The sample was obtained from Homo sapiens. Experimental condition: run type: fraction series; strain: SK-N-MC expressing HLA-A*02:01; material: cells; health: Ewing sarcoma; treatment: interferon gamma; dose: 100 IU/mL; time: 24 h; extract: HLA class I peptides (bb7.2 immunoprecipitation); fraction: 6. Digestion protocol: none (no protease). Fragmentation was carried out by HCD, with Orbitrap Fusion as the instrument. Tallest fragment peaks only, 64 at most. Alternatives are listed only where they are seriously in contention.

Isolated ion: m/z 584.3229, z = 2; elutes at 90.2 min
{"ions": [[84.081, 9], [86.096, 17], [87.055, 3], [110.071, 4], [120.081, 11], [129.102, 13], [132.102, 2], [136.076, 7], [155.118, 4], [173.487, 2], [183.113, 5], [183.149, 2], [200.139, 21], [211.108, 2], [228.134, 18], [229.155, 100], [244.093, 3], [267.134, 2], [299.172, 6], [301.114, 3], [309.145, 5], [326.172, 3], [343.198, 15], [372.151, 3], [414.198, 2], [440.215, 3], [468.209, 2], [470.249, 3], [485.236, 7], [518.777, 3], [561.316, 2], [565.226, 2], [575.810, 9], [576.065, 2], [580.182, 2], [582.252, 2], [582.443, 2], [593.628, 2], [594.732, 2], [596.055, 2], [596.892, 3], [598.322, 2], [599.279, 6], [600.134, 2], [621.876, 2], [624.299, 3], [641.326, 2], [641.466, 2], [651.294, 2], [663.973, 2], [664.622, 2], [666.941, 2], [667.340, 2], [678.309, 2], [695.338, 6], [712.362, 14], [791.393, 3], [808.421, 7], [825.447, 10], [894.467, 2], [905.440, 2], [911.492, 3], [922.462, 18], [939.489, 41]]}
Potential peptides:
#1 NLAGENILNPL (0.99)
Monoisotopic mass: 1166.6295 Da; Precursor mass error: +1.5 ppm; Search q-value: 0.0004; Measured neutral mass: 1166.631 Da
Explained peaks: 229.155 y2 | 939.489 b9 | 200.139 a2 | 228.134 b2 | 922.462 b9-NH3 | 86.096 imm(L/I) | 343.198 y3 | 712.362 b7 | 825.447 b8 | 575.810 p-NH3^2 | 808.421 b8-NH3 | 485.236 b5 | 599.279 b6 | 299.172 b3 | 695.338 b7-NH3 | 326.172 y3-NH3 | 301.114 internal GEN | 87.055 a1 | 911.492 a9 | 372.151 internal AGEN | 244.093 internal EN | 582.252 b6-NH3 | 414.198 internal GENI | 211.108 b2-NH3 | 468.209 b5-NH3 | 132.102 y1